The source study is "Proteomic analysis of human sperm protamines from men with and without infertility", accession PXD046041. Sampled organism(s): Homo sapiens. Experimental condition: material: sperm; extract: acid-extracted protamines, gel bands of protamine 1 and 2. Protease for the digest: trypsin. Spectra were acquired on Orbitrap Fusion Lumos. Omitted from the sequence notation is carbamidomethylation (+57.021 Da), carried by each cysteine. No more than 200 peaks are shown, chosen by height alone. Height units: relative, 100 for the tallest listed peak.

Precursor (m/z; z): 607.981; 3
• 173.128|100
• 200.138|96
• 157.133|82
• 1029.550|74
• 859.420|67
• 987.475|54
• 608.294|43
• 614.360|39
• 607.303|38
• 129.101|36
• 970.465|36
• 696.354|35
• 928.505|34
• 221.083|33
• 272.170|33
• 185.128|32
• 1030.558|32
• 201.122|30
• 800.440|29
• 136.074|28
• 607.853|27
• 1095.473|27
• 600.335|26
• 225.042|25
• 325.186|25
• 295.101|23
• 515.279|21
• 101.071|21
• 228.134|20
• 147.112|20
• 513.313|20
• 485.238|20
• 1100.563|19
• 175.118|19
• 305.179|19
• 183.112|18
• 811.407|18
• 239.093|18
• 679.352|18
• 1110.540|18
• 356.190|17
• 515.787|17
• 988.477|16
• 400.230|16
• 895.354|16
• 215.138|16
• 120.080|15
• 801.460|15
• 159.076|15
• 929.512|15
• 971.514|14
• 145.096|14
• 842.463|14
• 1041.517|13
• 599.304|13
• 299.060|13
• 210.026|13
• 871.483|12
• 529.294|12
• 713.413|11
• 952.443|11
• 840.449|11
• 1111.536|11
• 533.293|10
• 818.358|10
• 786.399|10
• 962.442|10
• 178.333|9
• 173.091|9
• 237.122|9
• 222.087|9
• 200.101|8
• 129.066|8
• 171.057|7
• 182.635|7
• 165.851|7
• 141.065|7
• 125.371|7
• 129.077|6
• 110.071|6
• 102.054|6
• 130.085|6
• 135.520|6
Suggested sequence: SITYKEEEDLTLQPR [99%]
Elemental formula: C79H128N20O29
Bond coverage: 11 of 14
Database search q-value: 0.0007
Measured neutral mass: 1820.921 Da
Stretches of unproven order: S1-I2, T3-Y4, K5-E6
Peak identities:
mz,ion
175.118,y1
272.170,y2
400.230,y3
513.313,y4
614.360,y5
842.463,y7
971.514,y8
1100.563,y9
679.352,y11^2
811.407,y13^2
201.122,b2
1095.473,b9
859.420,y14-NH3^2
183.112,b2-H2O
962.442,b8-H2O
173.128,a2
101.071,imm Q
102.054,imm E
136.074,imm Y